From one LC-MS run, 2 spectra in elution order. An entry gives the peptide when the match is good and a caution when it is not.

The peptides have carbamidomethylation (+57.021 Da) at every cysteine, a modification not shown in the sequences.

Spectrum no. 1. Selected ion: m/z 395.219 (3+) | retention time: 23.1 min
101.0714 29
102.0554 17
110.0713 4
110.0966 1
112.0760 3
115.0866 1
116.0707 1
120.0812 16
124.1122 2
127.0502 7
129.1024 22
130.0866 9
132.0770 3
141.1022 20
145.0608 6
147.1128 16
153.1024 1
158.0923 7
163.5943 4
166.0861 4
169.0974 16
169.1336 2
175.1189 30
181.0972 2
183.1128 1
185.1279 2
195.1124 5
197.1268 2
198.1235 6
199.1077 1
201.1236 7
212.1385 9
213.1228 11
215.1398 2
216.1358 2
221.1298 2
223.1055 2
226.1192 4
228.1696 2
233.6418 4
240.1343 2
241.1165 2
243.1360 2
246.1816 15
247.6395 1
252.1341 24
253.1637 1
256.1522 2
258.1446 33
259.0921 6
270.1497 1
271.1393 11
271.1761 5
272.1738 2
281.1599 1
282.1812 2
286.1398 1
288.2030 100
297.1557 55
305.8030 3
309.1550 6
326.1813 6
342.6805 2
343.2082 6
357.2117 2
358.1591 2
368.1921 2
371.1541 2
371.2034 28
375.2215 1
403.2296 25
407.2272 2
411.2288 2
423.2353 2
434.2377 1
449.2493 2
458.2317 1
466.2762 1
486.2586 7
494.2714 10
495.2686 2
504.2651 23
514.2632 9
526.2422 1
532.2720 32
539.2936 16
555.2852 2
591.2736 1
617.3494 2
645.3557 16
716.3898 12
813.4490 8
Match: none found

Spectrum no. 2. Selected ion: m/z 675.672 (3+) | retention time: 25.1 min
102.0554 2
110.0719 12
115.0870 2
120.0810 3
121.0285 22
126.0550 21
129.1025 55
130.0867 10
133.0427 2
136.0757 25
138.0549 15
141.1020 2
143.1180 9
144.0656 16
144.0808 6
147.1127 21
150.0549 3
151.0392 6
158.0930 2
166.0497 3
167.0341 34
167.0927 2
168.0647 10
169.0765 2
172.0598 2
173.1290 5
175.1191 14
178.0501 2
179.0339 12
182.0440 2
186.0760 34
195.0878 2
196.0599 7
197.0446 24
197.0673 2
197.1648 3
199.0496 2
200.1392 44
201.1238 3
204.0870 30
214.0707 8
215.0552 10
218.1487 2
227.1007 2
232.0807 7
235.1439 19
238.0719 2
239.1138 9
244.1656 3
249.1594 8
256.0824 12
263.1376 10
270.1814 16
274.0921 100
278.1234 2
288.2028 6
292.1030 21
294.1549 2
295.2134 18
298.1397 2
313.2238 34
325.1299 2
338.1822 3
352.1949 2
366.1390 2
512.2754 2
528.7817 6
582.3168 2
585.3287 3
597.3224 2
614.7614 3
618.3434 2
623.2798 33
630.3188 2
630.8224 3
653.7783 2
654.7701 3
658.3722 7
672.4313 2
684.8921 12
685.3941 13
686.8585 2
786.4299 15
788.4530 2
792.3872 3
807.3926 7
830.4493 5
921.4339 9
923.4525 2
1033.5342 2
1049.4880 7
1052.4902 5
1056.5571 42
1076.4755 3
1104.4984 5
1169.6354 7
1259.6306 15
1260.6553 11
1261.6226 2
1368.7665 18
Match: no confident match

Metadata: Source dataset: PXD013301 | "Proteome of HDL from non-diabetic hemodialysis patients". The sample is from Homo sapiens. The study characterises the protein composition of HDL particles isolated from plasma of non-diabetic hemodialysis patients and compares it with HDL from healthy potential kidney donors. Label-free quantification identifies HDL proteins that are more or less abundant in hemodialysis patients. Experimental condition: material: HDL from plasma; clinical group: hemodialysis, non-diabetic. The protease here was trypsin. The instrument was Q Exactive.